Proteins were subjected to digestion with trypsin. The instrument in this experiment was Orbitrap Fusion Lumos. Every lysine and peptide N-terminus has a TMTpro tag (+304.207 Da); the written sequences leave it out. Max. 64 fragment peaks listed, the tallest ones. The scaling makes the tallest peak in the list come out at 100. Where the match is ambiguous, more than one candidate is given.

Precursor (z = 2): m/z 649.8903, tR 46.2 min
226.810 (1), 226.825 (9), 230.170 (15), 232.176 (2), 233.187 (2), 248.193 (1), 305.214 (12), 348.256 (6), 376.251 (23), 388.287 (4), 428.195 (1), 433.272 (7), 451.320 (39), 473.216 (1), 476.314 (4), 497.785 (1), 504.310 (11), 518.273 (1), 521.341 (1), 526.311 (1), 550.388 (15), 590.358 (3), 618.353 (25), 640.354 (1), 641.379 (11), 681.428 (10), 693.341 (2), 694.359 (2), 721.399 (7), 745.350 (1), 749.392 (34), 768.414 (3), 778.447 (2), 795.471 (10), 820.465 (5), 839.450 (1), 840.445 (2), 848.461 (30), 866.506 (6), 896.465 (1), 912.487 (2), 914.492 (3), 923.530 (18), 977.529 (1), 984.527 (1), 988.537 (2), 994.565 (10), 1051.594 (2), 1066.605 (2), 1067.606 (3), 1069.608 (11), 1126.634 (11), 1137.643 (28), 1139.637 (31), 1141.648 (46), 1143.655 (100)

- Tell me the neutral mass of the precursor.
  Evaluating 2 × (m/z − 1.00728) gives 1297.766 Da.

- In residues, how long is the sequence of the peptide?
  7 residues in total.

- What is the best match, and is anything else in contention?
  {"AGANMVK": "99%"}

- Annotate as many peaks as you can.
  y1 451.320, b5 749.392, b6 848.461, b4 618.353, b1 376.251, y6 923.530, y2 550.388, whole tag 305.214, prec-NH3(2+) 641.379, b3 504.310, y3 681.428, y4 795.471, a5 721.399, b2 433.272, a1 348.256, y5 866.506, a6 820.465, a3 476.314, a4 590.358, y4-NH3 778.447

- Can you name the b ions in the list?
  b1, b2, b3, b4, b5 and b6.